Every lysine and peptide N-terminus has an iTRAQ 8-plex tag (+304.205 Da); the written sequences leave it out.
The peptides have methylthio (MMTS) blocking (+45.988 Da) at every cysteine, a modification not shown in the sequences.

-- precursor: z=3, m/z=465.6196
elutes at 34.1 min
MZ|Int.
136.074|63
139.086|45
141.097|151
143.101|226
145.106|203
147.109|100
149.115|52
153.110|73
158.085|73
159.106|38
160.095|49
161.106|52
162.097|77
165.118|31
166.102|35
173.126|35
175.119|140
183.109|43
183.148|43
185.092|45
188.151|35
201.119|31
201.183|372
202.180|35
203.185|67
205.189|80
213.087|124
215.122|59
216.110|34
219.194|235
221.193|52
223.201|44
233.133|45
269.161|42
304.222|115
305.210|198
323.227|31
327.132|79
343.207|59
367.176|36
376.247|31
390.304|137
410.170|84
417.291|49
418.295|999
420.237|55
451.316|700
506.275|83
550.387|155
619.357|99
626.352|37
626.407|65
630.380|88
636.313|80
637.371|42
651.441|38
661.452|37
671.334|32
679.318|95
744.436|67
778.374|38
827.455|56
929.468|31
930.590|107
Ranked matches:
- LPDNTVK: 95%
Modified residues: only the fixed ones | Molecular formula: C48[13C]14H107N15[15N]2O18 | Monoisotopic mass: 1393.8390 Da | Cleavages seen: 5 of 6 | Protein match: Ladinin-1 (LAD1, O00515) | Neutral mass: 1393.837 Da | Residues the ladder does not order: P2-D3
Peaks accounted for: int(PDN) at 327.132, a1+ at 390.304, b1+ at 418.295, y1+ at 451.316, y2+ at 550.387, b3+ at 630.380, y3+ at 651.441, b5-H2O+ at 827.455

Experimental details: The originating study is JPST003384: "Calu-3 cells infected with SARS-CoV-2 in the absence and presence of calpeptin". The sample analysed here came from Homo sapiens. Experimental condition: strain: Calu-3; material: cells. Proteins were proteolysed with trypsin. These spectra were measured on TripleTOF 5600.